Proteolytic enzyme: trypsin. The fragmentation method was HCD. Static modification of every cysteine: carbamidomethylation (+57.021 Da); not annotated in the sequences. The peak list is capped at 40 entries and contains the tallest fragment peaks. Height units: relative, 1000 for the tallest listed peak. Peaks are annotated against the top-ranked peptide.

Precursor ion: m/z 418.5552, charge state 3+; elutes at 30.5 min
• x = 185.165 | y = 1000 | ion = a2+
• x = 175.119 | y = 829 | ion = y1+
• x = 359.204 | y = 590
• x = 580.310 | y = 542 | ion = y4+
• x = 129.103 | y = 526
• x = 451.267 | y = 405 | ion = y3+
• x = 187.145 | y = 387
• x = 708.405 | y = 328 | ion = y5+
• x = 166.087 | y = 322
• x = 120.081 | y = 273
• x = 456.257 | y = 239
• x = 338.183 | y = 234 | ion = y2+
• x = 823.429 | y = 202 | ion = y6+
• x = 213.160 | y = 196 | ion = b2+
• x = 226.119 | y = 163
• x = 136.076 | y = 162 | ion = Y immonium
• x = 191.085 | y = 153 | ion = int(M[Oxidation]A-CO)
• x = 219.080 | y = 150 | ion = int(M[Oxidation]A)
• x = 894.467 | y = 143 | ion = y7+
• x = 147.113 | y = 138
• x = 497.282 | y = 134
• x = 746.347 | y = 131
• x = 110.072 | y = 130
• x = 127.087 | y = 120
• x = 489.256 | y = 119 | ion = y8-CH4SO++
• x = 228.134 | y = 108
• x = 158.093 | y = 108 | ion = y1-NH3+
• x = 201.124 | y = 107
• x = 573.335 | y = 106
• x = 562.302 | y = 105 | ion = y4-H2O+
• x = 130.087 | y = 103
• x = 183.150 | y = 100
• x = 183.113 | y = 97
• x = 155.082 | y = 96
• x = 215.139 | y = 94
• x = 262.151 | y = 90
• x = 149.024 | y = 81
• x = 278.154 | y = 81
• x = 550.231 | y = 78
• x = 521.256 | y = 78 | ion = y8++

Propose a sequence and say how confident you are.
LVM[Oxidation]ADKELYR
Est. probability: 99%

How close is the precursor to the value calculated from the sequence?
Calculated m/z: 418.5568; error: -3.8 ppm.

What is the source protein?
Negative elongation factor B (NELFB, Q8WX92), residues 130 to 139.

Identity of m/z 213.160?
Ion b2+ is the peak at m/z 213.160: the first 2 residues (LV), charge 1+.

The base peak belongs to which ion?
Identity of m/z 185.165: a2+ - the first 2 residues (LV), charge 1+, minus CO.